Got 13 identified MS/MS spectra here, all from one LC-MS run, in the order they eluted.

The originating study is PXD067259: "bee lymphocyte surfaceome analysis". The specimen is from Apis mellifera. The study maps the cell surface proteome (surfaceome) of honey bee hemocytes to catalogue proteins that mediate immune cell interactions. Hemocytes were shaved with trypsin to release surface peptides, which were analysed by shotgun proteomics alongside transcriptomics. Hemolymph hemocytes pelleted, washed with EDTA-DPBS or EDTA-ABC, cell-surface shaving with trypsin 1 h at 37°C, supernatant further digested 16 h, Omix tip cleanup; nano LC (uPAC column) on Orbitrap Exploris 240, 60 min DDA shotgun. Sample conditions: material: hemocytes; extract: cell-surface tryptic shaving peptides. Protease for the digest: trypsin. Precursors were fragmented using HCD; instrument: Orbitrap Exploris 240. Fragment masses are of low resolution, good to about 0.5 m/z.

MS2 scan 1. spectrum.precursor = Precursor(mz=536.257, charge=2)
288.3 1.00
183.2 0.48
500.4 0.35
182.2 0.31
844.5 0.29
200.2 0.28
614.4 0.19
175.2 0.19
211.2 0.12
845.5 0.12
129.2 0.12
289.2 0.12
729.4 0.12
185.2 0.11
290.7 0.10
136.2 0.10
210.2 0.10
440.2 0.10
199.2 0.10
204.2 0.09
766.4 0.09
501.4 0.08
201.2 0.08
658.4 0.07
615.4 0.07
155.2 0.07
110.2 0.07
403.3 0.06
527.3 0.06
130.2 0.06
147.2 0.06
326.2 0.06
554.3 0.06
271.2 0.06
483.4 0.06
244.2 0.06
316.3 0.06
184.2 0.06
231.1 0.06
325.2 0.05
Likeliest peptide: QVDDNPDLR
Probability: 99%
PTMs: none; Explained intensity: 62%; Cleavages seen: 7 of 8; From protein: Alpha-soluble NSF attachment protein (552830, A0A7M7GZ79); Protein's organism: Apis mellifera
Peak assignments: 175.2 y1; 200.2 a2; 210.2 b2-H2O; 211.2 b2-NH3; 271.2 y2-NH3; 288.3 y2; 325.2 b3-H2O; 326.2 b3-NH3; 403.3 y3; 440.2 b4-H2O; 483.4 y4-NH3; 500.4 y4; 501.4 y4 13C; 527.3 prec-H2O²⁺; 554.3 b5-H2O; 614.4 y5; 615.4 y5 13C; 729.4 y6; 766.4 b7-H2O; 844.5 y7; 845.5 y7 13C

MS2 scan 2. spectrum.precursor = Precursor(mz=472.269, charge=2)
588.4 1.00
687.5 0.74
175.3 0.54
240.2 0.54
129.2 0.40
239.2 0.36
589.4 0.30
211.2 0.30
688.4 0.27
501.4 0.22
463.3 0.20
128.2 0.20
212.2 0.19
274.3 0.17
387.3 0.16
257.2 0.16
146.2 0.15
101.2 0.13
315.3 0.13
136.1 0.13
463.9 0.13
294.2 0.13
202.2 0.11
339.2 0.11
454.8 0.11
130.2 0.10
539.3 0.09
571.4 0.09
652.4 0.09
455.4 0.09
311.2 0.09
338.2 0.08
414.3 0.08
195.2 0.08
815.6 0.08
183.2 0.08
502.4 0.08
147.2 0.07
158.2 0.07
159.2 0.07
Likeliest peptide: QQVSNLVR
Probability: 99%
PTMs: none; Explained intensity: 66%; Cleavages seen: 7 of 7; From protein: Prohibitin-2 (551944, A0A7M7RB08); Protein's organism: Apis mellifera
Peak assignments: 101.2 a1; 158.2 y1-NH3; 175.3 y1; 239.2 b2-H2O; 240.2 b2-NH3; 257.2 b2; 274.3 y2; 338.2 b3-H2O; 339.2 b3-NH3; 387.3 y3; 463.3 prec-H2O²⁺; 501.4 y4; 502.4 y4 13C; 539.3 b5-H2O; 588.4 y5; 589.4 y5 13C; 652.4 b6-H2O; 687.5 y6; 688.4 y6 13C; 815.6 y7

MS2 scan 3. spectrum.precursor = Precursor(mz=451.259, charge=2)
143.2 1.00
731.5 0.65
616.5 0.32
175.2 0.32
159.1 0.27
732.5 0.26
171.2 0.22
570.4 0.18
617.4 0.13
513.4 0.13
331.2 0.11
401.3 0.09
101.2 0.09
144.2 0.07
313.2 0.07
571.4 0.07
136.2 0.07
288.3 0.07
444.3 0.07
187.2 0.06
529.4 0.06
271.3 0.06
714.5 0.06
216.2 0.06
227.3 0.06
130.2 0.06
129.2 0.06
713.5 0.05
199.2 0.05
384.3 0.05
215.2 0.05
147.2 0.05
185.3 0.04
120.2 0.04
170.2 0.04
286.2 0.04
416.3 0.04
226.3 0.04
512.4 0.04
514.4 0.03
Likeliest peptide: AVDSQLLR
Probability: 99%
PTMs: none; Explained intensity: 66%; Cleavages seen: 6 of 7; From protein: Thioredoxin domain-containing protein (LOC411255, A0A7M7TF71); Protein's organism: Apis mellifera
Peak assignments: 143.2 a2; 171.2 b2; 175.2 y1; 271.3 y2-NH3; 286.2 b3; 288.3 y2; 384.3 y3-NH3; 401.3 y3; 512.4 y4-NH3; 529.4 y4; 616.5 y5; 617.4 y5 13C; 713.5 y6-H2O; 714.5 y6-NH3; 731.5 y6; 732.5 y6 13C

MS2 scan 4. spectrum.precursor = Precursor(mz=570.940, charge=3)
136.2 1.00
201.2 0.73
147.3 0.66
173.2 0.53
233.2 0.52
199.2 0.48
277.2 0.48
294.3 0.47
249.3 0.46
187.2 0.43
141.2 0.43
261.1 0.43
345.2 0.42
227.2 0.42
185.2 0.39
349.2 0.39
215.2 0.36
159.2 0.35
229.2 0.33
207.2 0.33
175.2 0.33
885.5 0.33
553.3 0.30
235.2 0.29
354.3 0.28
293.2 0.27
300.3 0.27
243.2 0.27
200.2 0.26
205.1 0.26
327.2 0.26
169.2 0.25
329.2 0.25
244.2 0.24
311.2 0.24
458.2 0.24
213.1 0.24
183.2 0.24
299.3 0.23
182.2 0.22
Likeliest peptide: ADIFENDNRPSGTFK
Probability: 90%
PTMs: none; Explained intensity: 16%; Cleavages seen: 4 of 14; From protein: Uncharacterized protein LOC551635 precursor (551635, A0A7M6W8L4); Protein's organism: Apis mellifera
Peak assignments: 147.3 y1; 159.2 a2; 169.2 b2-H2O; 187.2 b2; 294.3 y2; 300.3 b3

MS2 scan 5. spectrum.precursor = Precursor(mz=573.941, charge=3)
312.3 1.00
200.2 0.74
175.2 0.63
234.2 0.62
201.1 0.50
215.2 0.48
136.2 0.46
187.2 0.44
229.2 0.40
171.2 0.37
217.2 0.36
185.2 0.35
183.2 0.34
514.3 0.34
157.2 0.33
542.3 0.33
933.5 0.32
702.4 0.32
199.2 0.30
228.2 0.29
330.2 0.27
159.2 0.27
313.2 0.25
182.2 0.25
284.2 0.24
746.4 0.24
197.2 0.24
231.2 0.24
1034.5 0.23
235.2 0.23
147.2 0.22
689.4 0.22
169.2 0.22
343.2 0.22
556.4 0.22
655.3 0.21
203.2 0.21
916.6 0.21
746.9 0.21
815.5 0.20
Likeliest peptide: NFTENPTTIQFDHR
Probability: 90%
PTMs: none; Explained intensity: 25%; Cleavages seen: 6 of 13; From protein: Cytochrome c oxidase assembly protein COX15 homolog isoform X1 (410617, A0A7M7R883); Protein's organism: Apis mellifera
Peak assignments: 175.2 y1; 182.2 b3²⁺; 234.2 a2; 312.3 y2; 556.4 y4-H2O; 702.4 y5; 815.5 y6; 916.6 y7

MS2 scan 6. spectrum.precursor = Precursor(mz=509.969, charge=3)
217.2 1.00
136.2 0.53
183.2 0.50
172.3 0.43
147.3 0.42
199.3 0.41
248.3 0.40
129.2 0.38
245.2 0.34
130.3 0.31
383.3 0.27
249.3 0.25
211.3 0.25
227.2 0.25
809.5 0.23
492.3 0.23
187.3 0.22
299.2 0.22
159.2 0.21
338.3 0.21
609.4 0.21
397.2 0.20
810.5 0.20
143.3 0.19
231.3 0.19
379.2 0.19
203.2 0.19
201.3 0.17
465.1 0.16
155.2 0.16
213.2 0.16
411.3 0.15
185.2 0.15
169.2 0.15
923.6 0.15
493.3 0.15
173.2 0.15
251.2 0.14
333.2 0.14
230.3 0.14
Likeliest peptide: MLILENRPLSLTK
Probability: 90%
PTMs: none; Explained intensity: 32%; Cleavages seen: 4 of 12; From protein: Integrin beta (LOC724950, A0A7M7M1H3); Protein's organism: Apis mellifera
Peak assignments: 129.2 y1-H2O; 147.3 y1; 217.2 a2; 227.2 b2-H2O; 230.3 y2-H2O; 231.3 y2-NH3; 245.2 b2; 248.3 y2; 465.1 y8²⁺

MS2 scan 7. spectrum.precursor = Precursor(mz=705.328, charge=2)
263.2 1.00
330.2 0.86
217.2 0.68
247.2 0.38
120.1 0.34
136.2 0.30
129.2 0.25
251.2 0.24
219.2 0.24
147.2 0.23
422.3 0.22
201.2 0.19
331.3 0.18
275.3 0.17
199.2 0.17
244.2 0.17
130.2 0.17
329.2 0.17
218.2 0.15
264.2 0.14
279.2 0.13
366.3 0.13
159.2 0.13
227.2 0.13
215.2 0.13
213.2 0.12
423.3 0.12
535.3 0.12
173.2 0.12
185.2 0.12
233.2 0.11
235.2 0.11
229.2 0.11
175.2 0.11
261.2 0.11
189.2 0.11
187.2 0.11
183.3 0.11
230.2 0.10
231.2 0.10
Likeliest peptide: AGMDDFTHIFGAK
Probability: 99%
PTMs: none; Explained intensity: 18%; Cleavages seen: 5 of 12; From protein: Acyl-coenzyme A oxidase (LOC552757, A0A7M7MUI6); Protein's organism: Apis mellifera
Peak assignments: 120.1 immonium F; 129.2 b2; 147.2 y1; 201.2 y2-NH3; 275.3 y3; 422.3 y4; 535.3 y5

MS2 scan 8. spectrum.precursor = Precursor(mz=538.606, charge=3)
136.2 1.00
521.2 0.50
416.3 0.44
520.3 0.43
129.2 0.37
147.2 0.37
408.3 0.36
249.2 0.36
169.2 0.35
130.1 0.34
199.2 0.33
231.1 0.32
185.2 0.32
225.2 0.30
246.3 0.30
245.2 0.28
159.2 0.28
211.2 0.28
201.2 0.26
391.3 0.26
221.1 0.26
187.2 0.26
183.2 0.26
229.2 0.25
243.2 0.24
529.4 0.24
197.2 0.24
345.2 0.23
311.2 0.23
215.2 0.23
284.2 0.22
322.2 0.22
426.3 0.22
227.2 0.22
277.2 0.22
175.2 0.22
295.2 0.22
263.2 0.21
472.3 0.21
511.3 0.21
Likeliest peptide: EFSGSLEDGYLAVVK
Probability: 90%
PTMs: none; Explained intensity: 31%; Cleavages seen: 6 of 14; From protein: Annexin (LOC409533, A0A7M7TFN0); Protein's organism: Apis mellifera
Peak assignments: 129.2 y1-H2O; 136.2 immonium Y; 147.2 y1; 229.2 y2-NH3; 246.3 y2; 249.2 a2; 277.2 b2; 345.2 y3; 416.3 y4; 529.4 y5

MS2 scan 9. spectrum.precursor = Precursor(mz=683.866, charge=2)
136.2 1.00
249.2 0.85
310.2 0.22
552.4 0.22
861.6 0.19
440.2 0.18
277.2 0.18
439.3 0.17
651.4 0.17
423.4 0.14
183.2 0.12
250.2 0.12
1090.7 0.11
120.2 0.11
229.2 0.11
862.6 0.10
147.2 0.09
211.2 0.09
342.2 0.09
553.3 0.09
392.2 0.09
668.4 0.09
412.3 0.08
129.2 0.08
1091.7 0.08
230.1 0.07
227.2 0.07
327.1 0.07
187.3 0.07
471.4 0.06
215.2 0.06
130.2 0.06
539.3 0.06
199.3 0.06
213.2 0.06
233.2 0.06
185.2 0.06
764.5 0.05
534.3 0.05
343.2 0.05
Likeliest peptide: YIDNPIVELYK
Probability: 99%
PTMs: none; Explained intensity: 48%; Cleavages seen: 9 of 10; From protein: Hypoxia up-regulated protein 1 (LOC551763, A0A7M7R7W3); Protein's organism: Apis mellifera
Peak assignments: 129.2 y1-H2O; 147.2 y1; 249.2 a2; 277.2 b2; 310.2 y2; 392.2 b3; 423.4 y3; 534.3 y4-H2O; 552.4 y4; 553.3 y4 13C; 651.4 y5; 764.5 y6; 861.6 y7; 862.6 y7 13C; 1090.7 y9; 1091.7 y9 13C

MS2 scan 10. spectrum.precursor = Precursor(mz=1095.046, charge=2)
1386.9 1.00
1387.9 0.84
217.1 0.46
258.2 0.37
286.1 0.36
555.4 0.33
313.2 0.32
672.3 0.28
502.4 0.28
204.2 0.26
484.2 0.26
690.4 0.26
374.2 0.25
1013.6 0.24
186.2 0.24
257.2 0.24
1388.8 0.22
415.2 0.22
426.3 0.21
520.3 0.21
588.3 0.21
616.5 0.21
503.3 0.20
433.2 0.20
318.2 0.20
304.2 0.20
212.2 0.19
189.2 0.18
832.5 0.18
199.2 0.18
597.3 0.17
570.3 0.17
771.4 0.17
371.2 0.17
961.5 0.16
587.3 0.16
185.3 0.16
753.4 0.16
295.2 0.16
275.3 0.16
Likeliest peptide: SETDSIGIPNTIESELEVQK
Probability: 99%
PTMs: none; Explained intensity: 58%; Cleavages seen: 12 of 19; From protein: Uncharacterized protein LOC412607 isoform X1 (LOC412607, A0A7M7LR70); Protein's organism: Apis mellifera
Peak assignments: 189.2 a2; 199.2 b2-H2O; 217.1 b2; 257.2 y2-H2O; 258.2 y2-NH3; 275.3 y2; 318.2 b3; 374.2 y3; 415.2 b4-H2O; 433.2 b4; 502.4 b5-H2O; 520.3 b5; 588.3 y10²⁺; 616.5 y5; 672.3 b7-H2O; 690.4 b7; 832.5 y7; 961.5 y8; 1386.9 y12; 1387.9 y12 13C

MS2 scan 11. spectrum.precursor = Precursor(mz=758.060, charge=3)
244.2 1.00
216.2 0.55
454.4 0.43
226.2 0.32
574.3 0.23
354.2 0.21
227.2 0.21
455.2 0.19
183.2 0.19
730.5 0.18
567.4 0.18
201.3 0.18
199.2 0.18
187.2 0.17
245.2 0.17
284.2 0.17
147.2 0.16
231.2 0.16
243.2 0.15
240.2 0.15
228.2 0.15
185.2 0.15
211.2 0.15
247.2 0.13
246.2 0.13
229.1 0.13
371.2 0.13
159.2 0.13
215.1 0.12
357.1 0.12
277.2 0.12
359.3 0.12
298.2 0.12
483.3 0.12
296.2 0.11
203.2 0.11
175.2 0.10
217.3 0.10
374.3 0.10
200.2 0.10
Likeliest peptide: SQMNLNPQQEGTTIYIPIPK
Probability: 90%
PTMs: none; Explained intensity: 44%; Cleavages seen: 8 of 19; From protein: Ribosome-recycling factor, mitochondrial (LOC411482, A0A7M7L6D9); Protein's organism: Apis mellifera
Peak assignments: 147.2 y1; 199.2 b2-NH3; 216.2 b2; 226.2 y2-H2O; 244.2 y2; 357.1 y3; 454.4 y4; 567.4 y5; 574.3 b5; 730.5 y6

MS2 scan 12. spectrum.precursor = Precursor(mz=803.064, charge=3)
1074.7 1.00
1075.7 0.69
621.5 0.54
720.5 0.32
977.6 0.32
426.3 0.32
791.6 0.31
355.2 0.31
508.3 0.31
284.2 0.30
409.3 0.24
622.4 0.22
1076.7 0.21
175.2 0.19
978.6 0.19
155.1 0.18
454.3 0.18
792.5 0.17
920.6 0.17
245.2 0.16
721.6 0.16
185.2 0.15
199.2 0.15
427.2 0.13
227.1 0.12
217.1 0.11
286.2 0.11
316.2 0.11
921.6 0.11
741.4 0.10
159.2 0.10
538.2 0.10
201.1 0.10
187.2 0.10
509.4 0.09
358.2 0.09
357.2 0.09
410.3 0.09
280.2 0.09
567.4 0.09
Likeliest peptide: EDAPSLQFAASSEPGEAVIVSFR
Probability: 99%
PTMs: none; Explained intensity: 67%; Cleavages seen: 12 of 22; From protein: Translocon-associated protein subunit beta (551559, A0A7M7TFQ3); Protein's organism: Apis mellifera
Peak assignments: 175.2 y1; 217.1 a2; 227.1 b2-H2O; 245.2 b2; 316.2 b3; 409.3 y3; 410.3 y3 13C; 508.3 y4; 509.4 y4 13C; 621.5 y5; 622.4 y5 13C; 720.5 y6; 721.6 y6 13C; 741.4 b7; 791.6 y7; 792.5 y7 13C; 920.6 y8; 921.6 y8 13C; 977.6 y9; 978.6 y9 13C; 1074.7 y10; 1075.7 y10 13C

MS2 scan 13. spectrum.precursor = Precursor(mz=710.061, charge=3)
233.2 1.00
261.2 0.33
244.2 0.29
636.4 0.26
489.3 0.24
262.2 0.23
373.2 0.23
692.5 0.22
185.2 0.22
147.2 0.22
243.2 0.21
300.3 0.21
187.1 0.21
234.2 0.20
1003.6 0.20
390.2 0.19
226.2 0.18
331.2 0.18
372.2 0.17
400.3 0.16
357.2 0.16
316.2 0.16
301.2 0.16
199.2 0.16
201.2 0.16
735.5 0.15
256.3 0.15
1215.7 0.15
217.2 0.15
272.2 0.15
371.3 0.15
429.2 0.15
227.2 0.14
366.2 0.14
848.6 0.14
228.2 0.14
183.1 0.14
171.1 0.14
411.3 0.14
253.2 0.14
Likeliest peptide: FLEGELIHDLLLVFVQDK
Probability: 90%
PTMs: none; Explained intensity: 43%; Cleavages seen: 7 of 17; From protein: Eukaryotic translation initiation factor 3 subunit M (409842, A0A7M7GTK4); Protein's organism: Apis mellifera
Peak assignments: 147.2 y1; 233.2 a2; 243.2 b2-H2O; 261.2 b2; 262.2 y2; 372.2 b3-H2O or y3-H2O; 373.2 y3-NH3 or b3-NH3; 390.2 y3 or b3; 429.2 b4-H2O; 489.3 y4; 636.4 y5; 735.5 y6; 848.6 y7